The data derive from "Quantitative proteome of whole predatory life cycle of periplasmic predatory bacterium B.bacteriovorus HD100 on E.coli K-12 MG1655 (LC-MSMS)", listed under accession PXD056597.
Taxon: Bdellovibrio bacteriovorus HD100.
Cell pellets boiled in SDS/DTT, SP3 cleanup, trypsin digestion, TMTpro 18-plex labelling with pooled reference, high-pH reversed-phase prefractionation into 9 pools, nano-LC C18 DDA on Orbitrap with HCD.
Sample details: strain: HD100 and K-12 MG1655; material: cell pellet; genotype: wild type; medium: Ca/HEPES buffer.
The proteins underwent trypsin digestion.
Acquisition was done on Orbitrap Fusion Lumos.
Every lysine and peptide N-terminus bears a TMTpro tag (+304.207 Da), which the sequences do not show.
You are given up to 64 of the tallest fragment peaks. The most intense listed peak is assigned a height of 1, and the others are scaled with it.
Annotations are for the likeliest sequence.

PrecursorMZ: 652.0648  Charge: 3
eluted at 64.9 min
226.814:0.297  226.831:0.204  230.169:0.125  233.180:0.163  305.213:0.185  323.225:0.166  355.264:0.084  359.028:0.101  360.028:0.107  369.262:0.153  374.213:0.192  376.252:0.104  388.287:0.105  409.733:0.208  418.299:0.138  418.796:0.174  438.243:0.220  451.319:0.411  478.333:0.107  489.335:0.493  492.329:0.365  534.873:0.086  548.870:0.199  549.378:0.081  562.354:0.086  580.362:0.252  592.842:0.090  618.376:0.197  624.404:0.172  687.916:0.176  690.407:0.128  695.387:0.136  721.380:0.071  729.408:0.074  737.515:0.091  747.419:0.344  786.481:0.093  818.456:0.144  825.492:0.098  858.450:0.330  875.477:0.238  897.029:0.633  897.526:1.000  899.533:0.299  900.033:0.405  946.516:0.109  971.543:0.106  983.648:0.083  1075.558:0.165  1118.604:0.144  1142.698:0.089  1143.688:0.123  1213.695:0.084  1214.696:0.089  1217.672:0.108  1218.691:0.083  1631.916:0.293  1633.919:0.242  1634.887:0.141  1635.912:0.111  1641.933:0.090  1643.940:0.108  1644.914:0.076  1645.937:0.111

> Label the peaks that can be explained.
305.213 intact tag, 369.262 b1^2, 418.796 b2^2, 451.319 y1, 492.329 b3^2, 548.870 b4^2, 562.354 y2-H2O, 580.362 y2, 687.916 b6^2, 695.387 y3, 737.515 b1, 858.450 y4, 971.543 y5, 983.648 b3, 1118.604 y6, 1217.672 y7

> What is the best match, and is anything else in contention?
KVFIYDEK (very strong, 99%)

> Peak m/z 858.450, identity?
What appears at m/z 858.450 is y4, namely the last 4 residues (YDEK), charge 1+.

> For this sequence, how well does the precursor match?
The error is -1.6 ppm, given a calculated m/z of 652.0658.

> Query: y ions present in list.
y1, y2, y3, y4, y5, y6 and y7.